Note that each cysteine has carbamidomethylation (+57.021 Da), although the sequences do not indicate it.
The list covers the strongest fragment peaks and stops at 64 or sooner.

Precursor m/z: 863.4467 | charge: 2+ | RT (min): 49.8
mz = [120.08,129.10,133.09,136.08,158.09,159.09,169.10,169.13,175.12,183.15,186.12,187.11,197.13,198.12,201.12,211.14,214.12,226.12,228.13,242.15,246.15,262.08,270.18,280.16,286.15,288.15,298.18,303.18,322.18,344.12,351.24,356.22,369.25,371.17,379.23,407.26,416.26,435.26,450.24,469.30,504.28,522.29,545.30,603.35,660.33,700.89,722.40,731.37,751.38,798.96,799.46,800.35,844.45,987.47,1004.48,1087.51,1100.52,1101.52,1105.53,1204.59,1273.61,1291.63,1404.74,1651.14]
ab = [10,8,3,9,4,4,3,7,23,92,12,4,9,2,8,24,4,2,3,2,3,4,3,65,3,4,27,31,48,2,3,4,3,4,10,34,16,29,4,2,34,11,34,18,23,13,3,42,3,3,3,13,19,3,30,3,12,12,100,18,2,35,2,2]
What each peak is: {"175.12": "y1", "246.15": "y2", "303.18": "y3", "416.26": "y4", "545.30": "y5", "660.33": "y6", "731.37": "y7", "844.45": "y8", "1004.48": "y9", "1105.53": "y10", "1204.59": "y11", "1291.63": "y12", "751.38": "y14^2+", "322.18": "b3", "435.26": "b4", "522.29": "b5", "722.40": "b7", "158.09": "y1-NH3", "286.15": "y3-NH3", "1087.51": "y10-H2O", "1273.61": "y12-H2O", "504.28": "b5-H2O", "603.35": "b6-H2O", "197.13": "a2", "407.26": "a4", "169.10": "SV-H2O internal", "183.15": "LP-CO internal", "187.11": "SV internal", "201.12": "IS internal", "211.14": "LP internal", "242.15": "IGA internal", "262.08": "TC internal", "280.16": "PIS-H2O internal", "288.15": "SVT internal", "298.18": "PIS internal"}
Top hit: (pyro)-QLPISVTCIADEIGAR (confidence 99%)
Mods: cyclisation to pyroglutamate on the N-terminus | Matched intensity: 83% | From protein: C-type lectin domain family 14 member A (CLEC14A, Q86T13) | Location: 219-234 | Species: Homo sapiens | Precursor neutral mass: 1724.879 Da

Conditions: The sample was taken from Homo sapiens. Sample details: material: urine; clinical group: healthy; extract: protein fraction (ultrafiltration retentate, digested); fraction: fraction 3-5; method: LC-MS/MS, Q Exactive. The fragments were produced by HCD.